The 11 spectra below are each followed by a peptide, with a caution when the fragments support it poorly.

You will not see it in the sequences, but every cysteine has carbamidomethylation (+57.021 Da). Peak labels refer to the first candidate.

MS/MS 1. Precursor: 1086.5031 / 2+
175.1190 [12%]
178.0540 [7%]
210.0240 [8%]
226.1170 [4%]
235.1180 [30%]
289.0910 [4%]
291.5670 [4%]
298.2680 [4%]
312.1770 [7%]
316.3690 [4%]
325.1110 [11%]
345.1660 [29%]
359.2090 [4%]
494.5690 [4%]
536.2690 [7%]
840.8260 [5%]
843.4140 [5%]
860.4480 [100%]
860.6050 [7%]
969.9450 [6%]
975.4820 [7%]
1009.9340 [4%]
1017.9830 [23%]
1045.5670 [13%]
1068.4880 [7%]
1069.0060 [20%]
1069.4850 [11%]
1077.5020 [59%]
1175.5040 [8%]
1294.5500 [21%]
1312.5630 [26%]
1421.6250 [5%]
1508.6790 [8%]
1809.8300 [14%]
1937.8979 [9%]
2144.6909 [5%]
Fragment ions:
175.1190 y1 +R
312.1770 y2 +H
536.2690 y4 +SH
860.4480 y7 +PNL
975.4820 y8 +D
1421.6250 y12
1508.6790 y13 +S
1809.8300 y16 +STL
1937.8979 y17 +Q
1017.9830 y18²⁺ +P
235.1180 b2 +HP
1312.5630 b12
843.4140 y7-NH3
345.1660 b3-H2O
1294.5500 b12-H2O
1077.5020 precursor-H2O²⁺
226.1170 PQ internal
ID: HPQSTLSNSNMDPNLSHHR [0.99]
Theoretical neutral mass: 2170.9926 Da; Error: -0.5 ppm; Neutral mass: 2170.992 Da

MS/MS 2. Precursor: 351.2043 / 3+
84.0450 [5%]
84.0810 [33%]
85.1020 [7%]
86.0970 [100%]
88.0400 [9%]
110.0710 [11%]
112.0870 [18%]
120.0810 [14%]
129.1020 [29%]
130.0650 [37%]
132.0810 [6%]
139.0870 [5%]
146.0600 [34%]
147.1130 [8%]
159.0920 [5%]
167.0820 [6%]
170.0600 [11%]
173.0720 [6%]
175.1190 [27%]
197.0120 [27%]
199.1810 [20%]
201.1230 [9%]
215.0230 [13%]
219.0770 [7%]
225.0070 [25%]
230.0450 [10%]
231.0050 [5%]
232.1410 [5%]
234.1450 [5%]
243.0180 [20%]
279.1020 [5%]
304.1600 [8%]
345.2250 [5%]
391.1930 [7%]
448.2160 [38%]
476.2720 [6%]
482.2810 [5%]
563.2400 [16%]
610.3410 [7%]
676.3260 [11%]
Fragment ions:
175.1190 y1 +R
232.1410 y2 +G
345.2250 y3 +L
482.2810 y4 +H
610.3410 y6 +GA
199.1810 a2
86.0970 immonium L/I
110.0710 immonium H
112.0870 immonium R-NH3
ID: LLNTGAHLGR [0.99]
Theoretical neutral mass: 1050.5934 Da; Error: -2.2 ppm; Neutral mass: 1050.591 Da

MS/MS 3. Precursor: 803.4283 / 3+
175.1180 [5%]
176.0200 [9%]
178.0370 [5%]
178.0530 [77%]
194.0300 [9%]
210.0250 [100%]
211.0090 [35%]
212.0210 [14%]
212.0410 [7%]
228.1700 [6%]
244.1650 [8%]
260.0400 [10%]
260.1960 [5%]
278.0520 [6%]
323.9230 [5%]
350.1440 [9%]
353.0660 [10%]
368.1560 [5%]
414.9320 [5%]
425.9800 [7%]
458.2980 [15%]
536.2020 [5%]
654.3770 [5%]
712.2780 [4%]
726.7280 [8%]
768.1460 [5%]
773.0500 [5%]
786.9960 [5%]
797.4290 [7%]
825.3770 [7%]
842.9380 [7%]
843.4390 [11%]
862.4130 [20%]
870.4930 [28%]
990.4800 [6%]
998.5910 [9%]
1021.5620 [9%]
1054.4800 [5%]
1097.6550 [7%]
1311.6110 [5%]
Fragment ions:
260.1960 y2 +LK
458.2980 y4 +PT
870.4930 y8
998.5910 y9 +K
1097.6550 y10 +V
726.7280 y21³⁺
368.1560 b3 +ETH
712.2780 b7
825.3770 b8 +I
1054.4800 b10 +TQ
1311.6110 b13 +TGV
350.1440 b3-H2O
536.2020 b5-H2O
797.4290 precursor-H2O³⁺
ID: ETHGESAITQTGVVKPESVPTLK [0.90]
Theoretical neutral mass: 2407.2595 Da; Error: +1.5 ppm; Neutral mass: 2407.263 Da

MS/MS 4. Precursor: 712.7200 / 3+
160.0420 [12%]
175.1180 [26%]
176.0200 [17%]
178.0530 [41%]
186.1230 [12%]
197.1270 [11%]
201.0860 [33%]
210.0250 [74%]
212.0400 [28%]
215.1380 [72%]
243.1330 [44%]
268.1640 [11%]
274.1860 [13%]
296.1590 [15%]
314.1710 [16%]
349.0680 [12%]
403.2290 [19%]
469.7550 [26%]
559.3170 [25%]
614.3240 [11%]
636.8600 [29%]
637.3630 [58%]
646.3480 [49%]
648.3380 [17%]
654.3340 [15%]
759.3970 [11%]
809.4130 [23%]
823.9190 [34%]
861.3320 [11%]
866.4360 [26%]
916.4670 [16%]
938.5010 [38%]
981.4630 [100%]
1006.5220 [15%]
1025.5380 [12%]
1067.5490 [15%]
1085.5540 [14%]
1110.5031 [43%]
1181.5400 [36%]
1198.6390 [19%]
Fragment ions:
614.3240 y6
938.5010 y9 +PVQ
469.7550 y9²⁺
243.1330 b2 +EI
1085.5540 b9
1198.6390 b10 +L
1067.5490 b9-H2O
215.1380 a2
ID: EIVYRPEPTLPVQHASATK [0.60] / something unlisted [0.40]
Neutral mass: 2135.138 Da

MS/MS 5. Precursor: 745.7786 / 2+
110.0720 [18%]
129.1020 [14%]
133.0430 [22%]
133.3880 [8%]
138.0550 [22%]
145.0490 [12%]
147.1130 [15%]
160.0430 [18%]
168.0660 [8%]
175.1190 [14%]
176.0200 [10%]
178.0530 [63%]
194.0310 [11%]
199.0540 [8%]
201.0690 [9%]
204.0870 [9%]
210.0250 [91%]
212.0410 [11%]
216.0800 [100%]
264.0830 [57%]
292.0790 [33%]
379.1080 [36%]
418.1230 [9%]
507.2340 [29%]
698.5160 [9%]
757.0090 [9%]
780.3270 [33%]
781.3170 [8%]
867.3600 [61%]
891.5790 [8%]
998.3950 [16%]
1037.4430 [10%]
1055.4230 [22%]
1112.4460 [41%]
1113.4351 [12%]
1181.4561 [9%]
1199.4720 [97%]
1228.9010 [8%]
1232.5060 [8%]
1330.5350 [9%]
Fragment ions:
175.1190 y1 +R
507.2340 y5
780.3270 y8 +GSE
867.3600 y9 +S
998.3950 y10 +M
1055.4230 y11 +G
1112.4460 y12 +G
1199.4720 y13 +S
1330.5350 y14 +M
292.0790 b2 +CM
379.1080 b3 +S
1181.4561 y13-H2O
418.1230 b4-H2O
133.0430 a1
264.0830 a2
ID: CMSGGMSGSEGGMSR [0.99]
Theoretical neutral mass: 1489.5418 Da; Error: +0.6 ppm; Neutral mass: 1489.543 Da

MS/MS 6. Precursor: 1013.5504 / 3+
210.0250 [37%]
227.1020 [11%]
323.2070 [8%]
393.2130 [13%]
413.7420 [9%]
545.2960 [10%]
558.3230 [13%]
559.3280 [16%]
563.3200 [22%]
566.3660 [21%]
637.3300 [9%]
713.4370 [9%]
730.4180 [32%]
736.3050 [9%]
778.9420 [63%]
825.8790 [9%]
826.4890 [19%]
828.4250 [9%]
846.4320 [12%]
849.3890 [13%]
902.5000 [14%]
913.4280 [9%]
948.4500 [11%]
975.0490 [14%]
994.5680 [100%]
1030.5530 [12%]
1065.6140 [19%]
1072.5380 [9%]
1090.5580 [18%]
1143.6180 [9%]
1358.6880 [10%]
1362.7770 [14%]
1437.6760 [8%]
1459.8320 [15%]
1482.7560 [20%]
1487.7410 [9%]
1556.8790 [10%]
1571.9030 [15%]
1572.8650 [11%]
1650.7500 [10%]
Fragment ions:
826.4890 y8
413.7420 y8²⁺
994.5680 y10 +PA
1065.6140 y11 +A
1362.7770 y14 +PSL
1459.8320 y15 +P
730.4180 y15²⁺
1556.8790 y16 +P
778.9420 y16²⁺
975.0490 y20²⁺
846.4320 b8
1090.5580 b10 +PF
1482.7560 b14
828.4250 b8-H2O
1072.5380 b10-H2O
393.2130 PPPT internal
563.3200 PPPSLA internal
ID: SYGTPVLQPFPPPTPPPSLAPAPTGPVISR [0.90]
Theoretical neutral mass: 3037.6277 Da; Error: +0.6 ppm; Neutral mass: 3037.629 Da

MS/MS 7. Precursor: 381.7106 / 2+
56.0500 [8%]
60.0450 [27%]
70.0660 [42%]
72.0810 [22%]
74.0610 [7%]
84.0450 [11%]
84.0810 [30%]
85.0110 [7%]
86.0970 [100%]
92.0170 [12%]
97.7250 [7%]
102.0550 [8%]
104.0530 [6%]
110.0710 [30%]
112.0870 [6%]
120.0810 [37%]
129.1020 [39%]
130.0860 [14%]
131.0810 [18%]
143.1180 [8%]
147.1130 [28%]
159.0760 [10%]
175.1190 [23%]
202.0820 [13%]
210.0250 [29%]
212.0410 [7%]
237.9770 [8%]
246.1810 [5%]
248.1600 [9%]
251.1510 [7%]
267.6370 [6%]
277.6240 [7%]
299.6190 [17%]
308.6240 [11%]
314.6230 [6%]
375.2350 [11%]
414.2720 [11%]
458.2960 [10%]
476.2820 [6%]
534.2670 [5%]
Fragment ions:
147.1130 y1 +K
246.1810 y2 +V
414.2720 y4 +PA
202.0820 b2 +SN
129.1020 y1-H2O
130.0860 y1-NH3
60.0450 a1
70.0660 immonium P
72.0810 immonium V
84.0810 immonium K-NH3
120.0810 immonium F
ID: SNFPAVK [0.95]
Theoretical neutral mass: 761.4072 Da; Error: -0.7 ppm; Neutral mass: 761.407 Da

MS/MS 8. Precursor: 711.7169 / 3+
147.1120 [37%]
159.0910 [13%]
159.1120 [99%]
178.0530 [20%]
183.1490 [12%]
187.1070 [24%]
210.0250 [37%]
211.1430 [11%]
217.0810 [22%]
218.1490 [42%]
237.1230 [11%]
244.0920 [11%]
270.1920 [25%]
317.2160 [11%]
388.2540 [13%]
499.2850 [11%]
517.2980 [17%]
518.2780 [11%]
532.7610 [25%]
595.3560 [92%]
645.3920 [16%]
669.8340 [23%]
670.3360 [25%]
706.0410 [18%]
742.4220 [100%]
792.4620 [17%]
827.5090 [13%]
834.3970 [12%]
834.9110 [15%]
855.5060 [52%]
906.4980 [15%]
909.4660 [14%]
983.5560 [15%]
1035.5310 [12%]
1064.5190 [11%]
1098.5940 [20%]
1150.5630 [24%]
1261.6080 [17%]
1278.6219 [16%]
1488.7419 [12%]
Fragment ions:
147.1120 y1 +K
218.1490 y2 +A
317.2160 y3 +V
159.1120 y3²⁺
388.2540 y4 +A
517.2980 y5 +E
645.3920 y6 +K
792.4620 y7 +F
906.4980 y8 +N
1035.5310 y9 +E
518.2780 y9²⁺
1150.5630 y10 +D
1278.6219 y11 +Q
270.1920 b2 +RI
595.3560 b5 +PLD
742.4220 b6 +F
855.5060 b7 +L
983.5560 b8 +Q
1098.5940 b9 +D
1488.7419 b12 +ENF
499.2850 y5-H2O
1261.6080 y11-NH3
827.5090 a7
706.0410 precursor-NH3³⁺
183.1490 IP-CO internal
211.1430 IP internal
244.0920 QD internal
ID: RIPLDFLQDENFKEAVAK [0.99]
Theoretical neutral mass: 2132.1266 Da; Error: +1.1 ppm; Neutral mass: 2132.129 Da

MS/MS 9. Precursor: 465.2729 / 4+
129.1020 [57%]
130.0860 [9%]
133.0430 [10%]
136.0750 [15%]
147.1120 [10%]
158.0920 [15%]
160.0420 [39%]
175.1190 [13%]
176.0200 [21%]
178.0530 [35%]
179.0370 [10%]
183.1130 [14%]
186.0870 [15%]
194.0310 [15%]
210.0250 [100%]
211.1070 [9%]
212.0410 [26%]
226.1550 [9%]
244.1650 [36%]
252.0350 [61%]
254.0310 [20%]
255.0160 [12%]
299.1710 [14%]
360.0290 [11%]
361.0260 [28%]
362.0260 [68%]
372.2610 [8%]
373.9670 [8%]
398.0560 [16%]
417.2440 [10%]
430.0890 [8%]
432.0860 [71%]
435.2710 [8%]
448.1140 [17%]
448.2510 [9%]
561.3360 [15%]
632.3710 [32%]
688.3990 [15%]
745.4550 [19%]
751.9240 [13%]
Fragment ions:
147.1120 y1 +K
244.1650 y2 +P
372.2610 y3 +K
751.9240 y13²⁺
129.1020 y1-H2O
130.0860 y1-NH3
226.1550 y2-H2O
211.1070 b2-NH3
133.0430 immonium C(cam)
136.0750 immonium Y
ID: LNKYGRPLLGCTIKPK [0.90]
Theoretical neutral mass: 1857.0659 Da; Error: -1.8 ppm; Neutral mass: 1857.062 Da

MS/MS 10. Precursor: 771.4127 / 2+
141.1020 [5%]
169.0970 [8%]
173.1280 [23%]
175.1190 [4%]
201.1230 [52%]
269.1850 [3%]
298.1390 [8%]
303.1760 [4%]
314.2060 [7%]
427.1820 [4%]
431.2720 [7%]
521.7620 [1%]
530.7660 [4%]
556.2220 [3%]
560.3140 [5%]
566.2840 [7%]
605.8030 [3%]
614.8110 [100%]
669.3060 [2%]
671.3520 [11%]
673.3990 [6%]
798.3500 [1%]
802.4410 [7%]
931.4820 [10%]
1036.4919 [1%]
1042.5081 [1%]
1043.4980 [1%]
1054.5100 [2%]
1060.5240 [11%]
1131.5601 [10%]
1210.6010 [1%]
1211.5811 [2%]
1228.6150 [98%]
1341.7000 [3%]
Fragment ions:
175.1190 y1 +R
303.1760 y2 +Q
431.2720 y3 +K
560.3140 y4 +E
673.3990 y5 +L
802.4410 y6 +E
931.4820 y7 +E
1060.5240 y8 +E
530.7660 y8²⁺
1131.5601 y9 +A
566.2840 y9²⁺
1228.6150 y10 +P
614.8110 y10²⁺
1341.7000 y11 +I
671.3520 y11²⁺
201.1230 b2 +SL
314.2060 b3 +I
1042.5081 y8-H2O
1043.4980 y8-NH3
521.7620 y8-H2O²⁺
1210.6010 y10-H2O
1211.5811 y10-NH3
605.8030 y10-H2O²⁺
173.1280 a2
141.1020 PA-CO internal
169.0970 PA internal
298.1390 PAE internal
427.1820 PAEE internal
556.2220 PAEEE internal
669.3060 PAEEEL internal
ID: SLIPAEEELEKQR [0.99]
Theoretical neutral mass: 1540.8097 Da; Error: +0.8 ppm; Neutral mass: 1540.811 Da

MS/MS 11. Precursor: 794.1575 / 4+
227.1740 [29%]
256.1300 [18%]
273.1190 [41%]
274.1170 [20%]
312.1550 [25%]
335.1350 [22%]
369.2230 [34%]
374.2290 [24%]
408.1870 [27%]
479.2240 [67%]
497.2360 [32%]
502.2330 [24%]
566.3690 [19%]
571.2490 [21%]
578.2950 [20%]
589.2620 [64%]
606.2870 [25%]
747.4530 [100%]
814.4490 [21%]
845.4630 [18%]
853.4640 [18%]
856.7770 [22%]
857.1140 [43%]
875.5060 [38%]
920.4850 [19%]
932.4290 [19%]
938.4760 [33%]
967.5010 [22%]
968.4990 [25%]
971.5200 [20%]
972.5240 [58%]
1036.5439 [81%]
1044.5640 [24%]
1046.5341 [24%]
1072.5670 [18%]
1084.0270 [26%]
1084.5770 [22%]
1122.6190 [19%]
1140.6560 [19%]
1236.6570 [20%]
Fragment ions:
369.2230 y3 +PPR
747.4530 y7
374.2290 y7²⁺
875.5060 y8 +Q
1140.6560 y10 +HK
845.4630 y15²⁺
938.4760 y17²⁺ +DA
1036.5439 y19²⁺ +PV
856.7770 y25³⁺
273.1190 b3 +ASN
606.2870 b6 +YGL
589.2620 b6-NH3
578.2950 a6
256.1300 PSA internal
312.1550 PVD internal
335.1350 NYG internal
497.2360 PSGPSA internal
857.1140 y25³⁺+i
ID: ASNYGLPSGPSAPVDAFSSIDHKQPPLAPPR [0.90]
Theoretical neutral mass: 3172.5942 Da; Error: +2.1 ppm; Neutral mass: 3172.601 Da

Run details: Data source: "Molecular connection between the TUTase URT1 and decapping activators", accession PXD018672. The analysed material came from Arabidopsis thaliana. The peptides result from digestion with trypsin.